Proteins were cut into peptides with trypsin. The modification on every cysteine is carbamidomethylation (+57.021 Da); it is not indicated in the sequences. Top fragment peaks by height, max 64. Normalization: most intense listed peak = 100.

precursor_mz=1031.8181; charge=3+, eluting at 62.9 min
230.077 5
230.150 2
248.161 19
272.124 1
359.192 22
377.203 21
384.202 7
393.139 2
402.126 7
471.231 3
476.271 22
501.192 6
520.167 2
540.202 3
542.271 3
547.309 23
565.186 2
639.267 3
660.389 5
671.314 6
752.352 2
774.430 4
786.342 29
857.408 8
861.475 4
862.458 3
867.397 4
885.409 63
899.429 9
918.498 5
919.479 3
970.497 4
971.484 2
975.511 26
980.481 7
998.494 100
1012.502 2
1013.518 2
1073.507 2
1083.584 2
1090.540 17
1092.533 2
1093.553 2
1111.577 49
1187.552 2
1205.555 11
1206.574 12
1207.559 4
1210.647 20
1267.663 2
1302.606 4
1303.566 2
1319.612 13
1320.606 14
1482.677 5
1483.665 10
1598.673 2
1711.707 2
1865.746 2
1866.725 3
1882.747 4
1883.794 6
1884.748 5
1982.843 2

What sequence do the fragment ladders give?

At charge 3+, a precursor m/z of 1031.8181 gives a neutral mass of 3092.432 Da.

From a start of water plus a proton (19.018), the y ions read from the C-terminal end:
y2 248.161: +229.143 = a gap that could be K + T
y3 377.203: +129.042 = E
y4 476.271: +99.068 = V
y5 547.309: +71.038 = A
y6 660.389: +113.080 = L/I
y7 774.430: +114.041 = N
y8 861.475: +87.045 = S
y9 918.498: +57.023 = G
y10 975.511: +57.013 = G
y11 1090.540: +115.029 = D
y12 1205.555: +115.015 = D
y13 1319.612: +114.057 = N
y14 1482.677: +163.065 = Y
y? 1883.794: +401.117 = an unassigned stretch
y? 1982.843: +99.049 = V
End of the y ladder to MH+: 1110.60 = an unassigned stretch

b series read N-terminus first; origin at a proton (1.007):
b? 384.202: +383.195 = an unassigned stretch
b? 471.231: +87.029 = S
b? 542.271: +71.040 = A
b? 671.314: +129.043 = E
b? 786.342: +115.028 = D
b? 885.409: +99.067 = V
b? 998.494: +113.085 = L/I
b? 1111.577: +113.083 = L/I
b? 1210.647: +99.070 = V
b? 1267.663: +57.016 = G

b 1267.663 plus y 1482.677 differs from the neutral mass plus two protons by 344.11 = an unassigned stretch

Putting the steps together: <383.195>SAEDVLLVG<344.11>YNDDGGSNLAVE<229.143>. This is not a full sequence. Mass does not tell L from I, so L stands for either.

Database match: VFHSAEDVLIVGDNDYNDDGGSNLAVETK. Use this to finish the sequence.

VFH weighs 383.196, for the gap of 383.195.
DND weighs 344.097, for the gap of 344.11.
TK weighs 229.143, for the gap of 229.143.
Peptide mass: 3092.421 Da (calculated).

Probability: 99%
Marked peaks: {"998.494": "b(9)", "885.409": "b(8)", "1111.577": "b(10)", "786.342": "b(7)", "975.511": "y(10)", "547.309": "y(5)", "359.192": "y(3)-H2O", "476.271": "y(4)", "377.203": "y(3)", "1210.647": "b(11)", "248.161": "y(2)", "1090.540": "y(11)", "1320.606": "y(13) iso1", "1319.612": "y(13)", "1205.555": "y(12)", "980.481": "b(9)-H2O", "384.202": "b(3)", "402.126": "int GDND", "1883.794": "y(18)", "671.314": "b(6)", "660.389": "y(6)", "918.498": "y(9)", "1482.677": "y(14)", "230.077": "int DN", "774.430": "y(7)", "861.475": "y(8)", "970.497": "a(9)", "867.397": "b(8)-H2O", "542.271": "b(5)", "471.231": "b(4)", "1093.553": "b(10)-H2O", "1982.843": "y(19)", "230.150": "y(2)-H2O", "393.139": "int NDY", "1083.584": "a(10)", "1267.663": "b(12)", "1187.552": "y(12)-H2O", "1073.507": "y(11)-NH3", "272.124": "int VGD"}